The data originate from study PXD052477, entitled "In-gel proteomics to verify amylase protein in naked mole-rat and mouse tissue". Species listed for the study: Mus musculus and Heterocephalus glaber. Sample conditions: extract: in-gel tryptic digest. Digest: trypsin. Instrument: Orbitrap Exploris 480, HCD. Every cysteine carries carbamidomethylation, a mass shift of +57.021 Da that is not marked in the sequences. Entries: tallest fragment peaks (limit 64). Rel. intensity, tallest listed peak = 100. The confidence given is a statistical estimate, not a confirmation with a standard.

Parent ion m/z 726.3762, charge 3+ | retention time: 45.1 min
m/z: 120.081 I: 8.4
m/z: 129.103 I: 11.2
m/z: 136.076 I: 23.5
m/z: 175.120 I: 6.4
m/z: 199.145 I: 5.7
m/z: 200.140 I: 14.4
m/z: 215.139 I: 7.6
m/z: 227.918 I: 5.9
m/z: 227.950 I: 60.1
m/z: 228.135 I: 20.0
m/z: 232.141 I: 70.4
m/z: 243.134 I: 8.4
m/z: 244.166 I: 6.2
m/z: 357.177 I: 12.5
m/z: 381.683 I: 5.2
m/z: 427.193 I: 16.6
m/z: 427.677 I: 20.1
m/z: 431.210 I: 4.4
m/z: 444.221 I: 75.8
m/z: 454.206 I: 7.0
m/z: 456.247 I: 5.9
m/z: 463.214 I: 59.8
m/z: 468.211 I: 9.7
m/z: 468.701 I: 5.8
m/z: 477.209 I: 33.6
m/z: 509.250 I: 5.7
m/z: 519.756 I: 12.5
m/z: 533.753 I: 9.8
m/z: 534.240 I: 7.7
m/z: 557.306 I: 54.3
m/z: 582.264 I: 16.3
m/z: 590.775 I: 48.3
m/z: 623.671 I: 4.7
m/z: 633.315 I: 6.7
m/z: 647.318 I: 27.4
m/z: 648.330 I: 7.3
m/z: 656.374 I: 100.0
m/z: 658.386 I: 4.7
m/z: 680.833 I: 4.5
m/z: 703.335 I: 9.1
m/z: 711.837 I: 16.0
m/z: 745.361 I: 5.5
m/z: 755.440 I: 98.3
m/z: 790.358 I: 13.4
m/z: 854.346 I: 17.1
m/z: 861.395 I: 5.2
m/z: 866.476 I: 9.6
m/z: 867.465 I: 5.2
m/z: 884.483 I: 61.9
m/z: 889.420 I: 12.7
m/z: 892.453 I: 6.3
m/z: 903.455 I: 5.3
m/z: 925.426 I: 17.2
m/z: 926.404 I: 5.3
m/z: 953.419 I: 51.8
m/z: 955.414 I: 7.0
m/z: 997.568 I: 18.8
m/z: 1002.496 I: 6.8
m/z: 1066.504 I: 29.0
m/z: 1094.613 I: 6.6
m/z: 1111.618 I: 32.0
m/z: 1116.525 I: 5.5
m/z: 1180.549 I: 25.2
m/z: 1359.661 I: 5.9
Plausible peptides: {"YGTM[+15.9949]RDNVINLEVVLPDGR": "very strong"}
Modifications: oxidation on M4; Chemical formula: C93H153N27O31S; Theoretical neutral mass: 2176.0947 Da; Error: +5.6 ppm; Cleavages seen: 11 of 18; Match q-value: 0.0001; Stretches of unproven order: Y1-N7, P16-D17
Identified fragments:
| m/z | ion |
|---|---|
| 656.374 | y_6+ |
| 755.440 | y_7+ |
| 444.221 | y_4+ |
| 232.141 | y_2+ |
| 884.483 | y_8+ |
| 557.306 | y_5+ |
| 953.419 | b_8+ |
| 590.775 | b_10++ |
| 477.209 | b_8++ |
| 1111.618 | y_10+ |
| 1066.504 | b_9+ |
| 647.318 | b_11++ |
| 1180.549 | b_10+ |
| 136.076 | imm. Y |
| 427.677 | b_7++ |
| 228.135 | internal IN |
| 997.568 | y_9+ |
| 925.426 | a_8+ |
| 854.346 | b_7+ |
| 427.193 | y_4-NH3+ |
| 582.264 | b_10-NH3++ |
| 711.837 | b_12++ |
| 200.140 | internal IN-CO |
| 889.420 | b_8-CH4SO+ |
| 357.177 | internal NLE |
| 533.753 | b_9++ |
| 468.211 | b_8-H2O++ |
| 866.476 | y_8-H2O+ |
| 243.134 | internal LE |
| 215.139 | internal LE-CO |
| 1002.496 | b_9-CH4SO+ |
| 175.120 | y_1+ |
| 456.247 | internal NLEV |
| 468.701 | b_8-NH3++ |
| 199.145 | internal VV |